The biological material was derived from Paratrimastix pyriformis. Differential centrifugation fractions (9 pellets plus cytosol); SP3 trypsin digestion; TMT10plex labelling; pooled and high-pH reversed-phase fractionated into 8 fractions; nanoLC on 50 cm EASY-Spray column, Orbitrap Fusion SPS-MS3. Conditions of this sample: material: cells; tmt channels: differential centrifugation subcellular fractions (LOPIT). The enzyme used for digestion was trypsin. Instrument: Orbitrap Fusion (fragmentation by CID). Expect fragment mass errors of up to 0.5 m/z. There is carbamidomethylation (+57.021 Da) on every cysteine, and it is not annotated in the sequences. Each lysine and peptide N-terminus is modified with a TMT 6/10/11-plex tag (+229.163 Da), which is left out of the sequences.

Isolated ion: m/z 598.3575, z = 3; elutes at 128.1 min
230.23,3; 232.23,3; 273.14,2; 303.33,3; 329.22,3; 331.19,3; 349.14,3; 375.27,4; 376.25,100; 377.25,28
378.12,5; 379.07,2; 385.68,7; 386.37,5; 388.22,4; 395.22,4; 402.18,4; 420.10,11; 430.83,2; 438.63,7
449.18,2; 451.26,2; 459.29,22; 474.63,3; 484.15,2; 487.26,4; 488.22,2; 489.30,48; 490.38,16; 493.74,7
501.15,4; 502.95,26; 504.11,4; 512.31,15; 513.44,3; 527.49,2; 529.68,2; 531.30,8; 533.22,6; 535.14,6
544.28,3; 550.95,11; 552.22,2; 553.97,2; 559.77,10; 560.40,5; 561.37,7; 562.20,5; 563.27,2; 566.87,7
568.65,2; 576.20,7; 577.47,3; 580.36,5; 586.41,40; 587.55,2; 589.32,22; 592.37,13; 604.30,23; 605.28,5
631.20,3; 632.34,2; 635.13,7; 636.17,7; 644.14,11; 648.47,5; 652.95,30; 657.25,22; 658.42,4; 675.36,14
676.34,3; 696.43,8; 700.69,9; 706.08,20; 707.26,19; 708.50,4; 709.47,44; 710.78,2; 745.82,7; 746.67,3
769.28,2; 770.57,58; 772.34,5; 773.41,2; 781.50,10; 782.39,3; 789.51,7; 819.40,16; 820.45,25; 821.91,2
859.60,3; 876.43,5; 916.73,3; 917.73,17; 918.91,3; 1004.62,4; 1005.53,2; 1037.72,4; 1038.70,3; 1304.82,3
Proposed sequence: GSIGLIFSNADLK
Estimated probability: 99%
PTMs: only the fixed ones
Molecular formula: C76[13C]8H139N17[15N]2O23
Precursor mass error: +0.4 ppm
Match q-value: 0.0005
Organism: Paratrimastix pyriformis
Precursor neutral mass: 1792.051 Da
Interpreted peaks: [(376.25, "y1"), (377.25, "y1 iso1"), (385.68, "b6^2"), (459.29, "a3 or b7^2"), (487.26, "b3"), (489.30, "y2"), (490.38, "y2 iso1"), (502.95, "b8^2"), (512.31, "y7^2"), (544.28, "b4"), (550.95, "b9-H2O^2"), (559.77, "b9^2 or y8-H2O^2"), (586.41, "b10-H2O^2"), (592.37, "p-H2O^3"), (604.30, "y3"), (605.28, "y3 iso1"), (652.95, "b11^2"), (675.36, "y4"), (676.34, "y4 iso1"), (709.47, "b12^2"), (770.57, "b6"), (772.34, "y5-NH3"), (773.41, "y5-NH3 iso1"), (789.51, "y5"), (876.43, "y6"), (1004.62, "b8")]